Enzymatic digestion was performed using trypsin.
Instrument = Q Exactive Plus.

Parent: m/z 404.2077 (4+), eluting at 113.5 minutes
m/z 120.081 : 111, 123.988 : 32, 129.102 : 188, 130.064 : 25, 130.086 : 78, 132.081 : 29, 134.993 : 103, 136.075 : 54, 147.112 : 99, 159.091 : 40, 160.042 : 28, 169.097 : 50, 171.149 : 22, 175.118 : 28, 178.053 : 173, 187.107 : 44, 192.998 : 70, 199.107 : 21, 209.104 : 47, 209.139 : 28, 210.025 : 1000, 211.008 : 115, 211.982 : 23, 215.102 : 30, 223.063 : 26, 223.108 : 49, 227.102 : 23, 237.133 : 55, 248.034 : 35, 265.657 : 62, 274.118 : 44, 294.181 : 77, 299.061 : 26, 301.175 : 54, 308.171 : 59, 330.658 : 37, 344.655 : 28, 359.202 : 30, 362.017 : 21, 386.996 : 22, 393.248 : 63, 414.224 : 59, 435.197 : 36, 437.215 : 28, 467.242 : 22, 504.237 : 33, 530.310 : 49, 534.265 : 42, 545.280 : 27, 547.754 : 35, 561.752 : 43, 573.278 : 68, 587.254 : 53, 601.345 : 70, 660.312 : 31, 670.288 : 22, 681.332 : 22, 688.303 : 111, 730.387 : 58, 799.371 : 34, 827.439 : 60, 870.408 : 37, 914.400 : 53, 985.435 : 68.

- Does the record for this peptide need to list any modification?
  No, nothing to report.

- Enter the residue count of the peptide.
  13 residues in total.

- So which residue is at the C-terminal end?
  That is lysine (K).

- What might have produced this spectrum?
  VDWRETPEAHVFK, probability 0.99

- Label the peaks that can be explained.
  129.102 is y1-H2O, 120.081 is immonium F, 147.112 is y1, 130.086 is y1-NH3, 294.181 is y2, 601.345 is y5, 573.278 is internal WRET, 393.248 is y3, 265.657 is y4++, 827.439 is y7, 414.224 is y7++, 308.171 is internal AHV, 730.387 is y6, 301.175 is y5++, 587.254 is internal DWRE, 530.310 is y4, 187.107 is a2, 534.265 is internal PEAHV, 159.091 is immonium W, 435.197 is internal PEAH, 215.102 is b2, 437.215 is internal EAHV, 467.242 is y11+++, 681.332 is internal PEAHVF

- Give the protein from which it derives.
  17.4 kDa class I heat shock protein (HSP17.4A, P19036), residues 51 to 63 (not unique: other genes encoding it, 4).